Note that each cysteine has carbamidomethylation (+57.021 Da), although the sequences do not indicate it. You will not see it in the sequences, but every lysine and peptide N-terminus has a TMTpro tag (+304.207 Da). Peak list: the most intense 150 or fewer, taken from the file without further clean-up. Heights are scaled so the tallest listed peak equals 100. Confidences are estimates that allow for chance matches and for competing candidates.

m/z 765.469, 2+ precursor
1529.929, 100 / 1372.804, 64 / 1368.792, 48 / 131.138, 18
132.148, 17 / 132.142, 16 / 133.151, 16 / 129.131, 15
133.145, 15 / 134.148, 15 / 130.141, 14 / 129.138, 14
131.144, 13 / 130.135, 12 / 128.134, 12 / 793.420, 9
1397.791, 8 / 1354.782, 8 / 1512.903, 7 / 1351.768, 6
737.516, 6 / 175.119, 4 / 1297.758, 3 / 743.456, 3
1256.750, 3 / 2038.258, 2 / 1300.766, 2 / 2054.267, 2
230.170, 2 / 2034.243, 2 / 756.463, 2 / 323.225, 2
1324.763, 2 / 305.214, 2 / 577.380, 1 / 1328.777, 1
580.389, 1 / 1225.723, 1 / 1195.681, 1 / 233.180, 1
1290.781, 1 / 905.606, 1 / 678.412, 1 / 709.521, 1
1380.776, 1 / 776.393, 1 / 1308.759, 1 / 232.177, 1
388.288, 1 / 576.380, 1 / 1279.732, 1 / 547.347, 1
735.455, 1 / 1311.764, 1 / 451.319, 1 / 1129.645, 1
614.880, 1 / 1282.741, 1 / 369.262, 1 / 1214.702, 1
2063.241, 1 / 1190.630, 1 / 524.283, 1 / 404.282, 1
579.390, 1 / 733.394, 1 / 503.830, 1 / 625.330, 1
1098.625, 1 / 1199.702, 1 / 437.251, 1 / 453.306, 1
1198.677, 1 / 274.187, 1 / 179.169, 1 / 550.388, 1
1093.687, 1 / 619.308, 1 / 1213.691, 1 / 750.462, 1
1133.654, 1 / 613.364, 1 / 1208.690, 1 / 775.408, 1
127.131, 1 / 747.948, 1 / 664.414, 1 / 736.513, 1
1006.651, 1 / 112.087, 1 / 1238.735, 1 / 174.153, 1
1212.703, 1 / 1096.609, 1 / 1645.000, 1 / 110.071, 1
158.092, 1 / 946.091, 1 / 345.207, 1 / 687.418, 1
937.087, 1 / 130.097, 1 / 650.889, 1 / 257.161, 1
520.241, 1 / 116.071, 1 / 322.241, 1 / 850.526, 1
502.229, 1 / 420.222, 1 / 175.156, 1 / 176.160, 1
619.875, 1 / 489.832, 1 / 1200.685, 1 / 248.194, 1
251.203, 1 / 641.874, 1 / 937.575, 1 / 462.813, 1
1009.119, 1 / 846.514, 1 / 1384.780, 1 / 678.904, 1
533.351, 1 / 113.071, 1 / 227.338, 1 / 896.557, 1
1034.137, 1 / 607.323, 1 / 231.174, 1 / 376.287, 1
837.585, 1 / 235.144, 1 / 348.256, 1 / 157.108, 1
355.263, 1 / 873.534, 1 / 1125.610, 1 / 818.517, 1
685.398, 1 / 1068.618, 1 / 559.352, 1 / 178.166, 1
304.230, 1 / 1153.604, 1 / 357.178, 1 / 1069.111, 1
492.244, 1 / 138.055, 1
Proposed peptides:
- KPATSYVR [very likely]
Chemical formula: C57[13C]14H118N14[15N]4O18
Explained intensity: 62%
Bond coverage: 6 of 7
Measured neutral mass: 1528.923 Da
Order not shown by the fragments: P2-A3
What each peak is:
mz,ion
112.087,imm. R-NH3
127.131,tag reporter
128.134,tag reporter
129.131,tag reporter
129.138,tag reporter
130.135,tag reporter
130.141,tag reporter
131.138,tag reporter
131.144,tag reporter
132.142,tag reporter
132.148,tag reporter
133.145,tag reporter
133.151,tag reporter
134.148,tag reporter
157.108,y1-H2O
158.092,y1-NH3
175.119,y1
257.161,y2-NH3
274.187,y2
305.214,whole tag
420.222,y3-NH3
437.251,y3
503.830,b4^2+
524.283,y4
547.347,b5^2+
607.323,y5-H2O
619.875,b6-H2O^2+
625.330,y5
678.412,b7^2+
709.521,a1
737.516,b1
756.463,precursor-H2O^2+
775.408,y7-H2O
776.393,y7-NH3
793.420,y7
905.606,b3
1006.651,b4
1093.687,b5
1238.735,b6-H2O
1256.750,b6
1529.929,precursor

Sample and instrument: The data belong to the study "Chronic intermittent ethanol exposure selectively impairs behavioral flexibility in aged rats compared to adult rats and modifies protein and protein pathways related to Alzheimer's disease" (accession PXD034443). The material is from Rattus norvegicus. Conditions of this sample: material: hippocampus; time: aged (70 weeks old at start); tmt mix: ethanol gavage and water gavage rats; fraction: 16. The proteins had been digested by trypsin. Instrument used: Q Exactive HF.